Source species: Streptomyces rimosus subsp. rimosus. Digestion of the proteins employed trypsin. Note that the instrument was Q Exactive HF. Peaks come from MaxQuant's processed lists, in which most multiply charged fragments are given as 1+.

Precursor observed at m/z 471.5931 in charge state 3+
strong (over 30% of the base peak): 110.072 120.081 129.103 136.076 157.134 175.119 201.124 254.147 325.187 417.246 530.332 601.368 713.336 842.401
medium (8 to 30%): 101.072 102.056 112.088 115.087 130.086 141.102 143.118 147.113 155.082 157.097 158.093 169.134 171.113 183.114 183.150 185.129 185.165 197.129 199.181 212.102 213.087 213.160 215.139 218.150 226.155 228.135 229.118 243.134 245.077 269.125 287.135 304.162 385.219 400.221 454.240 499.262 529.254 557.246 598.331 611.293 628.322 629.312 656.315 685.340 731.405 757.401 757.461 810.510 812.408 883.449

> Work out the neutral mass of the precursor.
The value is 1411.757 Da, the product of (m/z − 1.00728) and 3.

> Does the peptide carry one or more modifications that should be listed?
None to report.

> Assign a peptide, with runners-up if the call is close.
* FGSHGAVGVALLER	0.99

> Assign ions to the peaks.
imm(E): 102.056
imm(H): 110.072
imm(R-NH3): 112.088
imm(F): 120.081
VG-CO internal: 129.103
AV-CO internal: 143.118
VG internal: 157.097
AL-CO internal: 157.134
y(1)-NH3: 158.093
AV internal: 171.113
y(1): 175.119
AL internal: 185.129
LE-CO internal: 215.139
GAV internal: 228.135
LE internal: 243.134
y(2)-NH3: 287.135
y(2): 304.162
y(3)-NH3: 400.221
y(3): 417.246
a(6): 529.254
y(4): 530.332
b(6): 557.246
y(5): 601.368
a(7): 628.322
b(7): 656.315
a(8): 685.340
b(8): 713.336
y(7): 757.461
b(9): 812.408
b(10): 883.449

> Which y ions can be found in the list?
y1, y2, y3, y4, y5 and y7.